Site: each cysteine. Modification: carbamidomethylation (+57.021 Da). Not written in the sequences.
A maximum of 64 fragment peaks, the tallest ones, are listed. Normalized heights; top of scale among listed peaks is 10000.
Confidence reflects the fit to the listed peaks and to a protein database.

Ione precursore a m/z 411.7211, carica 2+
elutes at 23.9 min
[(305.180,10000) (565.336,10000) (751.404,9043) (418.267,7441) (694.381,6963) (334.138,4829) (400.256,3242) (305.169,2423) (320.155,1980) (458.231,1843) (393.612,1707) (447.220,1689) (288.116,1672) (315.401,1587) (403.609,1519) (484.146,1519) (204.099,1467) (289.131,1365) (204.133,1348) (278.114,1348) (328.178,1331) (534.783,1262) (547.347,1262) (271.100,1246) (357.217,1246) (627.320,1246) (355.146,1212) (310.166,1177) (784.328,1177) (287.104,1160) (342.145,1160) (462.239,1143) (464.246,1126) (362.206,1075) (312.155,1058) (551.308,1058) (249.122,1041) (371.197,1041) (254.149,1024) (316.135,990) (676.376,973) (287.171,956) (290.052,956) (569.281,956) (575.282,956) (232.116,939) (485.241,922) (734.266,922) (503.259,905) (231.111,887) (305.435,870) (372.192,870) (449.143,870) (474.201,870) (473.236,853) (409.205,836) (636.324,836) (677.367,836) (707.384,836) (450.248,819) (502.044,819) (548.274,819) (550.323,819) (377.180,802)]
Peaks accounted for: y2 +GK at 204.133, y3 +T at 305.180, y4 +L at 418.267, y5 +F at 565.336, y6 +E at 694.381, y7 +G at 751.404, y3-18 at 287.171, y4-18 at 400.256, y6-18 at 676.376, internal-GEF at 334.138, internal-FLT at 362.206
Match: AGEFLTGK
Certainty: 99%
Mods: none; Molecular formula: C37H59N9O12; Precursor mass error: -0.8 ppm; Share of listed intensity explained: 48%; Bond coverage: 6 of 7; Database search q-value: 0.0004; Source protein: Methyl-accepting chemotaxis protein (CCNA_01727, A0A0H3C7A0); Protein positions: 88-95; Stretches of unproven order: G7-K8

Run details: Sample origin: Caulobacter vibrioides NA1000. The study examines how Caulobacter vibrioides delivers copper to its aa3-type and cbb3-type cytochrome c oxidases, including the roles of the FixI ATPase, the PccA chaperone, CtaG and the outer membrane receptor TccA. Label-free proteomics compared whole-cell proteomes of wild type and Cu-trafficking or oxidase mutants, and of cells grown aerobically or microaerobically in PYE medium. Recorded for this sample: strain: NA1000; material: whole cells. Protein digestion was performed with trypsin. Instrument of acquisition: timsTOF Pro.